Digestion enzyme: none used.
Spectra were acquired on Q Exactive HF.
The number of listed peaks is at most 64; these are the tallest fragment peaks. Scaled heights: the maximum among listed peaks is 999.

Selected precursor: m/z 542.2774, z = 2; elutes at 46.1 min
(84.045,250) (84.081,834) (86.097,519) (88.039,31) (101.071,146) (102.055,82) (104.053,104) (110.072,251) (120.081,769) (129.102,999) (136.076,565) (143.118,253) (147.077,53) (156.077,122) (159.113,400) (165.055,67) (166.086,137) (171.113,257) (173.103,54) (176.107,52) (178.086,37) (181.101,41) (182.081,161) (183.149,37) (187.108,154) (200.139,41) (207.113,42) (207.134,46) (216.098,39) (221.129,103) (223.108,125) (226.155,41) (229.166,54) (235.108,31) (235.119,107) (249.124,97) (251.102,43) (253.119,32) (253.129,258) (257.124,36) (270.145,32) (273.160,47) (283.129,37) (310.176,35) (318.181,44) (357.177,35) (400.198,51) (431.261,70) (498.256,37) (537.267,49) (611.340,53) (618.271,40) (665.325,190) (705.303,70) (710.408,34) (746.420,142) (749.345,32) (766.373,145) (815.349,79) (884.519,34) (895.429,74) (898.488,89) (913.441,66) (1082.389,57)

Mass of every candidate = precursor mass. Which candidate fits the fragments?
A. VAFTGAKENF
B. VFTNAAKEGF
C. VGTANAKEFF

VAFTGAKENF, option A. Tally of matched b and y ions: 7 for A, 2 for B and 1 for C.

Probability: 0.99
Assignments:
84.045: immonium E-H2O
84.081: immonium K-NH3
102.055: immonium E
120.081: immonium F
143.118: a(2)
166.086: y(1)
171.113: b(2)
318.181: b(3)
537.267: y(4)
665.325: y(6)
749.345: y(7)-NH3
766.373: y(7)
895.429: y(8)-H2O
913.441: y(8)
Probable second peptide in the scan: SVSTVLTSKY (2+), giving y(1) 182.081, b(2) 187.108, y(2) 310.176, y(4) 498.256, y(5) 611.340, y(6) 710.408, y(8) 898.488